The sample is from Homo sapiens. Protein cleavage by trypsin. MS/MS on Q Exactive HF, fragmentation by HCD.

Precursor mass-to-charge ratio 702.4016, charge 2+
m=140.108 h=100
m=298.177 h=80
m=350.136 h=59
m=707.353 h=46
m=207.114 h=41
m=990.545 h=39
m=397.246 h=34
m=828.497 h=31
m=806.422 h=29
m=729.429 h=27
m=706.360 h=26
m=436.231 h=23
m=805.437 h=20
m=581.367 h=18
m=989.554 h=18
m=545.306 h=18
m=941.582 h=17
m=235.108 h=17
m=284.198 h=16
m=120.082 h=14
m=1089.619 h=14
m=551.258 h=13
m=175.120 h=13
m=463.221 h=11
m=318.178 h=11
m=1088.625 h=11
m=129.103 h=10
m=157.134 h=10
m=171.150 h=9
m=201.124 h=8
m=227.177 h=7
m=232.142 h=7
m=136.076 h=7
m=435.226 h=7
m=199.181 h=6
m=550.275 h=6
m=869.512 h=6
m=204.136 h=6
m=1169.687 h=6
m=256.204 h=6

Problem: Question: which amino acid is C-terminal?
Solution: Lysine [K].

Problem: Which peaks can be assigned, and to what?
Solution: y2+ at 204.136 | y3+ at 318.178 | y5+ at 545.306 | y6+ at 729.429 | y7+ at 828.497 | y8+ at 941.582 | y10+ at 1169.687 | b2+ at 235.108 | b3+ at 350.136 | b4+ at 463.221 | y1-H2O+ at 129.103 | a2+ at 207.114 | a4+ at 435.226 | Imm-F at 120.082

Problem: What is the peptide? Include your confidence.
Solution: SFDLLVK(prop)NLNGK
Reliability: 0.90

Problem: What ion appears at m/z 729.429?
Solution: Assignment for m/z 729.429: y6+, i.e. the last 6 residues (KNLNGK), charge 1+.